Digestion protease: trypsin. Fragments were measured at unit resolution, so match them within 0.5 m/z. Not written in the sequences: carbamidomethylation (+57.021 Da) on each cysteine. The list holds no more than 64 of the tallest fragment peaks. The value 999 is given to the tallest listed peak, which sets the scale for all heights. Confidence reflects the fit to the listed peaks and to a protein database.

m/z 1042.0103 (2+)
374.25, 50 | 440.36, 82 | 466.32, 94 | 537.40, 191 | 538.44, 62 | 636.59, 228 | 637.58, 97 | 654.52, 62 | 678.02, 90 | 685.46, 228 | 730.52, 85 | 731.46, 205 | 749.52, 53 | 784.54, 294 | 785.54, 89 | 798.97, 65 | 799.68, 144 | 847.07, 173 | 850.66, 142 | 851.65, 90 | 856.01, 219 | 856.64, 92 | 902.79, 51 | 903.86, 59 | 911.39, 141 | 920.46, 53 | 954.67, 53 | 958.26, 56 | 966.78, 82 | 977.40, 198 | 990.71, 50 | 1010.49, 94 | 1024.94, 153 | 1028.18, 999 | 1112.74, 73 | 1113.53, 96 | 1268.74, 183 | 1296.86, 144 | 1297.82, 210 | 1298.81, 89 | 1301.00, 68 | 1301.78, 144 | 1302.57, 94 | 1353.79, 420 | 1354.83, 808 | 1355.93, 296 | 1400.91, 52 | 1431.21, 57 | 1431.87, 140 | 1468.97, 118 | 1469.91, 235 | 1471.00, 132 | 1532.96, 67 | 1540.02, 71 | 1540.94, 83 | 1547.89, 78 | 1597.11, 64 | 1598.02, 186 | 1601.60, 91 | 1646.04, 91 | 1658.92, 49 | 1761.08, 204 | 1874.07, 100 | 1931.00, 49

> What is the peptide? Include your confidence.
MLELGADGPSFDTIVASGHR[Label:13C(6)15N(4)] - 99%

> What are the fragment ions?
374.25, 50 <b3> | 440.36, 82 <?> | 466.32, 94 <y4> | 537.40, 191 <y5> | 538.44, 62 <y5 iso1> | 636.59, 228 <y6> | 637.58, 97 <y6 iso1> | 654.52, 62 <?> | 678.02, 90 <?> | 685.46, 228 <?> | 730.52, 85 <b7> | 731.46, 205 <?> | 749.52, 53 <y7> | 784.54, 294 <?> | 785.54, 89 <?> | 798.97, 65 <y16(2+)> | 799.68, 144 <?> | 847.07, 173 <?> | 850.66, 142 <y8> | 851.65, 90 <y8 iso1> | 856.01, 219 <?> | 856.64, 92 <a9> | 902.79, 51 <?> | 903.86, 59 <?> | 911.39, 141 <?> | 920.46, 53 <?> | 954.67, 53 <b10-NH3> | 958.26, 56 <?> | 966.78, 82 <?> | 977.40, 198 <?> | 990.71, 50 <?> | 1010.49, 94 <?> | 1024.94, 153 <?> | 1028.18, 999 <?> | 1112.74, 73 <y10> | 1113.53, 96 <?> | 1268.74, 183 <?> | 1296.86, 144 <y12> | 1297.82, 210 <?> | 1298.81, 89 <?> | 1301.00, 68 <?> | 1301.78, 144 <?> | 1302.57, 94 <?> | 1353.79, 420 <y13> | 1354.83, 808 <?> | 1355.93, 296 <?> | 1400.91, 52 <?> | 1431.21, 57 <?> | 1431.87, 140 <?> | 1468.97, 118 <y14> | 1469.91, 235 <?> | 1471.00, 132 <?> | 1532.96, 67 <?> | 1540.02, 71 <y15> | 1540.94, 83 <y15 iso1> | 1547.89, 78 <?> | 1597.11, 64 <y16> | 1598.02, 186 <?> | 1601.60, 91 <?> | 1646.04, 91 <?> | 1658.92, 49 <?> | 1761.08, 204 <?> | 1874.07, 100 <?> | 1931.00, 49 <?>

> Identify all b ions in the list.
b3 and b7.

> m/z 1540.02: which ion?
What appears at m/z 1540.02 is y15, namely the last 15 residues (ADGPSFDTIVASGHR), charge 1+.